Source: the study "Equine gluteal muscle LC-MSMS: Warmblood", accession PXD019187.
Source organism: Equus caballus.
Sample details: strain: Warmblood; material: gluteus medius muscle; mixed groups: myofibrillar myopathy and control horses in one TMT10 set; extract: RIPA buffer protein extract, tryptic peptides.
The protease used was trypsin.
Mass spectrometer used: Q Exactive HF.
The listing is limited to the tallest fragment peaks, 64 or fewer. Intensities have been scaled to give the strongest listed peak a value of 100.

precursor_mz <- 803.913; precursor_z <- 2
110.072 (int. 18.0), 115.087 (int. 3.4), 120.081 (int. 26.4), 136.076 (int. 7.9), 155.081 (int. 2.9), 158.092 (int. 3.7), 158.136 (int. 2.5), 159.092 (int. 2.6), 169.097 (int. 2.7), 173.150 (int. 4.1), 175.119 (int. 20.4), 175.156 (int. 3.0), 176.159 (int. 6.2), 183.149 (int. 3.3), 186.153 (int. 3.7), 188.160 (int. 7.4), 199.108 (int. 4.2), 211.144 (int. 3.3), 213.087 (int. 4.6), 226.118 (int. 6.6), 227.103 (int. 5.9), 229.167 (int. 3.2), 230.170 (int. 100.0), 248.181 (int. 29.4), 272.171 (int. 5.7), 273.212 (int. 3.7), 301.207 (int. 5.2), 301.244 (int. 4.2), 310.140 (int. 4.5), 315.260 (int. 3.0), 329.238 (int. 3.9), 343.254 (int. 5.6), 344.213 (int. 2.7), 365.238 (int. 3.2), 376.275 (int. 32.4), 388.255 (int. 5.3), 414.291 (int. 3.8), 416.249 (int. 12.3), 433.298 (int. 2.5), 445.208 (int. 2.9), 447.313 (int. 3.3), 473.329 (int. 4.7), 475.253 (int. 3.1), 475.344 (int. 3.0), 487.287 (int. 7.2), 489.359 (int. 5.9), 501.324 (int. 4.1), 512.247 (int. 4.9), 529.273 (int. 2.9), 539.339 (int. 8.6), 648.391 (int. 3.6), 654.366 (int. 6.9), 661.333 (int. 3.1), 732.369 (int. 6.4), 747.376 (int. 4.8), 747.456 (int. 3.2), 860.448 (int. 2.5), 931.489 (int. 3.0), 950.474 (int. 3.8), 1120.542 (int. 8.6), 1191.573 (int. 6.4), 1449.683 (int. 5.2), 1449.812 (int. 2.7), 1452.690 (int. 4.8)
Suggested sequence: [TMT6plex]-WAPFEAFPQER (high)
PTMs: a TMT 6/10/11-plex tag on the N-terminus
Calculated monoisotopic mass: 1605.8143 Da
Intensity explained: 44%
Bond coverage: 7 of 10
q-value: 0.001
From protein: Kelch like family member 40 (KLHL40, A0A9L0R737)
Position in protein: 572-582
Protein's organism: Equus caballus
Precursor neutral mass: 1605.811 Da
Order not shown by the fragments: F4-E5, P8-E10
Assigned peaks: 230.170 (tag ion) | 120.081 (imm F) | 175.119 (y1) | 416.249 (b1) | 1120.542 (y9) | 487.287 (b2) | 1191.573 (y10) | 388.255 (a1) | 512.247 (y8^2+) | 747.376 (y6) | 158.092 (y1-NH3) | 931.489 (b6) | 445.208 (internal-APFE) | 529.273 (y4) | 159.092 (imm W) | 860.448 (b5)